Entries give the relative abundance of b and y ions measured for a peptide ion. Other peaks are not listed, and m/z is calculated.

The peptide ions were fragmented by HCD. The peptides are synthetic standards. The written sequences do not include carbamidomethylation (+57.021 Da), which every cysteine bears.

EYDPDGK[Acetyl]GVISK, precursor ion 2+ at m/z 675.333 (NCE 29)
147.113	70	y1
234.145	270	y2
293.113	60	b2
347.229	170	y3
408.140	40	b3
446.297	30	y4
471.766	999	y9(2+)
503.319	210	y5
529.280	170	y10(2+)
673.424	40	y6
730.446	240	y7
845.473	140	y8
847.347	10	b7
942.525	699	y9
1003.437	20	b9
1057.552	210	y10

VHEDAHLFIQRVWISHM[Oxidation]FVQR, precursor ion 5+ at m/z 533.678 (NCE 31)
175.119	302	y1
201.627	21	y3(2+)
237.135	624	b2
303.178	260	y2
345.154	427	b6(2+)
348.679	125	y5(2+)
366.177	94	b3
401.696	135	b7(2+)
402.246	583	y3
417.208	135	y6(2+)
460.724	42	y7(2+)
475.230	42	b8(2+)
481.204	260	b4
544.620	94	b13(3+)
549.314	999	y4
552.241	323	b5
572.644	239	y13(3+)
611.325	104	b15(3+)
621.666	489	y14(3+)
659.361	250	y15(3+)
659.840	42	y10(2+)
673.852	83	b11(2+)
689.300	187	b6
696.350	343	y5
723.386	104	b12(2+)
801.920	31	y12(2+)
816.426	83	b13(2+)
858.462	229	y13(2+)
916.484	146	b15(2+)
920.441	83	y7
931.996	31	y14(2+)

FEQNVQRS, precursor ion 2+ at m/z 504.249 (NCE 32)
262.151	170	y2
277.118	250	b2
366.193	20	y6(2+)
390.210	380	y3
405.177	50	b3
489.278	200	y4
519.220	20	b4
603.321	529	y5
731.379	999	y6
860.422	290	y7

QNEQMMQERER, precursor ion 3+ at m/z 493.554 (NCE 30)
175.119	110	y1
230.635	40	y3(2+)
243.109	30	b2
295.156	40	y4(2+)
304.162	20	y2
359.186	210	y5(2+)
372.151	60	b3
424.706	669	y6(2+)
460.263	20	y3
490.226	999	y7(2+)
554.255	579	y8(2+)
618.777	629	y9(2+)
652.772	30	b10(2+)
675.798	330	y10(2+)

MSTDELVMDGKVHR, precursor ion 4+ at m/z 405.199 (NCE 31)
175.119	400	y1
219.080	140	b2
270.174	30	y4(2+)
281.482	10	y7(3+)
298.685	470	y5(2+)
312.178	210	y2
314.504	30	y8(3+)
320.127	20	b3
352.199	20	y9(3+)
356.198	500	y6(2+)
411.246	460	y3
421.719	999	y7(2+)
435.154	170	b4
471.253	480	y8(2+)
527.795	60	y9(2+)
539.341	80	y4
564.197	160	b5
592.316	30	y10(2+)
596.363	420	y5
649.830	40	y11(2+)
677.281	60	b6
711.390	529	y6
842.430	160	y7
941.499	20	y8

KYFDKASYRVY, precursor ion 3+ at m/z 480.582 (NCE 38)
182.081	60	y1
281.150	30	y2
292.166	30	b2
437.251	110	y3
439.234	40	b3
443.743	80	y7(2+)
501.256	50	y8(2+)
554.261	80	b4
574.790	90	y9(2+)
600.314	260	y4
656.322	50	y10(2+)
682.356	30	b5
687.346	999	y5
758.383	819	y6
886.478	250	y7
1001.505	280	y8
1003.488	20	b8
1148.573	40	y9

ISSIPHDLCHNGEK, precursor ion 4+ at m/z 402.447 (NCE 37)
147.113	529	y1
201.123	260	b2
276.155	80	y2
288.155	20	b3
292.643	40	y5(2+)
333.177	370	y3
370.498	100	y9(3+)
372.658	40	y6(2+)
402.849	90	y10(3+)
429.200	50	y7(2+)
447.220	589	y4
486.714	120	y8(2+)
555.243	999	y9(2+)
580.779	20	b10(2+)
584.279	480	y5
603.770	220	y10(2+)
744.309	340	y6
857.393	390	y7
972.420	729	y8
1109.479	160	y9
1206.532	30	y10

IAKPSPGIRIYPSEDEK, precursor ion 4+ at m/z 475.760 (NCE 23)
147.113	40	y1
185.128	50	b2
249.158	40	b5(2+)
276.155	320	y2
297.684	60	b6(2+)
313.223	20	b3
326.195	20	b7(2+)
345.222	40	b10(3+)
352.659	180	y6(2+)
391.182	100	y3
399.577	170	b11(3+)
431.927	20	b12(3+)
460.787	40	b9(2+)
460.938	20	b13(3+)
468.577	260	y12(3+)
497.308	100	b5
517.329	340	b10(2+)
520.225	200	y4
529.939	140	y14(3+)
568.783	20	y9(2+)
572.637	280	y15(3+)
596.316	999	y16(3+)
598.861	949	b11(2+)
607.257	290	y5
625.325	50	y10(2+)
651.382	10	b7
653.836	280	y11(2+)
690.904	120	b13(2+)
702.362	230	y12(2+)
704.310	180	y6
745.878	20	y13(2+)
755.425	40	b14(2+)
794.404	879	y14(2+)
812.938	20	b15(2+)

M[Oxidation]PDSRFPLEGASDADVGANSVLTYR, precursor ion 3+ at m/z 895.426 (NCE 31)
175.119	180	y1
245.095	60	b2
338.182	80	y2
424.192	40	b7(2+)
439.230	170	y3
480.734	40	b8(2+)
545.255	70	b9(2+)
552.314	190	y4
573.766	100	b10(2+)
603.255	70	b5
609.285	70	b11(2+)
651.382	70	y5
652.801	30	b12(2+)
710.314	70	b13(2+)
738.414	130	y6
745.833	30	b14(2+)
750.324	90	b6
803.346	120	b15(2+)
852.457	280	y7
923.495	180	y8
960.461	100	b8
980.516	999	y9
1017.447	20	b20(2+)
1079.584	240	y10
1089.503	70	b9
1146.525	70	b10
1194.611	230	y11
1217.562	50	b11
1220.591	20	y23(2+)
1265.648	100	y12
1380.675	40	y13
1419.621	30	b13
1467.707	60	y14
1595.766	30	y16

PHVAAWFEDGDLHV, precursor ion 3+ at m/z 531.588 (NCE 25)
118.086	50	y1
235.119	100	b2
255.145	210	y2
328.156	30	y6(2+)
331.674	230	b6(2+)
334.187	60	b3
368.229	170	y3
392.677	50	y7(2+)
405.208	190	b7(2+)
466.211	210	y8(2+)
469.730	100	b8(2+)
476.262	470	b5
483.256	50	y4
527.243	70	b9(2+)
540.278	340	y5
655.305	879	y6
662.341	999	b6
784.347	719	y7
809.409	320	b7
931.416	180	y8
938.452	20	b8

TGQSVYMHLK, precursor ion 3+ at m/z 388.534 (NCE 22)
147.113	140	y1
159.076	330	b2
199.132	10	y3(2+)
260.197	100	y2
264.652	20	y4(2+)
287.135	80	b3
346.183	300	y5(2+)
374.167	120	b4
395.718	90	y6(2+)
397.256	230	y3
439.234	380	y7(2+)
473.235	40	b5
503.263	170	y8(2+)
528.296	410	y4
531.774	699	y9(2+)
691.360	999	y5
790.428	150	y6
877.460	400	y7

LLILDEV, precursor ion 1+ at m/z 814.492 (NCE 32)
227.175	999	b2
247.129	60	y2
340.259	440	b3
362.156	60	y3
453.344	50	b4
475.240	40	y4
568.370	50	b5
588.324	40	y5
697.413	30	b6

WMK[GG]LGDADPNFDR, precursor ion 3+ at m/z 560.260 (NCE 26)
175.119	60	y1
318.127	50	b2
324.659	859	y5(2+)
382.172	90	y6(2+)
437.214	100	y3
458.721	40	b7(2+)
516.234	130	b8(2+)
551.257	170	y4
648.310	999	y5
673.349	80	b4
681.326	160	y11(2+)
730.370	40	b5
746.846	110	y12(2+)
763.337	100	y6
834.374	50	y7
845.397	100	b6
916.435	30	b7
1006.422	70	y9
1031.462	200	b8
1119.506	30	y10